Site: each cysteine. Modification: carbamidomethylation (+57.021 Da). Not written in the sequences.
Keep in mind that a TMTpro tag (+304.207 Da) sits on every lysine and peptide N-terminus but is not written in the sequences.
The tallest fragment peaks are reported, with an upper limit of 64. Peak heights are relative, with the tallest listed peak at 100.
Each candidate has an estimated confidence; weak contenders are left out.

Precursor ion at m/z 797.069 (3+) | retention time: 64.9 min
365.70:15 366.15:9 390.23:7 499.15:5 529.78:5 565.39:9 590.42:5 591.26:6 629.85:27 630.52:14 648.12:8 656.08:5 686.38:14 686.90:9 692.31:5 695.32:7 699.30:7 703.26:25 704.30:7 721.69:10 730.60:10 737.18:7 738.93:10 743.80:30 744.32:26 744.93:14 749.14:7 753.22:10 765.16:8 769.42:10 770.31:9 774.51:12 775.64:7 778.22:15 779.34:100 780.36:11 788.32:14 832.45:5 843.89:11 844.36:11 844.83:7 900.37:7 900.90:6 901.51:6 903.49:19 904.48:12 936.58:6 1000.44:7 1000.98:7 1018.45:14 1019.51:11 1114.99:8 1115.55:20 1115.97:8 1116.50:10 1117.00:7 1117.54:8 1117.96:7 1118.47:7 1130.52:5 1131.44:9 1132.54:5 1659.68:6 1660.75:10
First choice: RGPDAEGAAELDAELAESGAR
Probability: 99%
Monoisotopic mass: 2388.1842 Da
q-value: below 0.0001
Annotation: 365.70 -> b4++, 390.23 -> y4+, 529.78 -> b8++, 565.39 -> b9++, 590.42 -> y6+, 629.85 -> b10++, 686.38 -> b11++ or y7-NH3+, 703.26 -> y7+, 704.30 -> y7+ M+1, 730.60 -> y15++ or b4+, 743.80 -> b12++, 779.34 -> b13++, 832.45 -> y8+, 844.36 -> b14++, 900.37 -> b15++, 903.49 -> y9+, 904.48 -> y9+ M+1, 1018.45 -> y10+, 1131.44 -> y11+, 1132.54 -> y11+ M+1, 1659.68 -> y17+

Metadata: The sample comes from Streptomyces formicae. The sample: material: whole-cell biomass; medium: SFM agar; time: 5 days growth. Digested with trypsin. Fragmentation: CID; instrument: Orbitrap Eclipse. The fragment scans are low resolution (about ±0.5 m/z).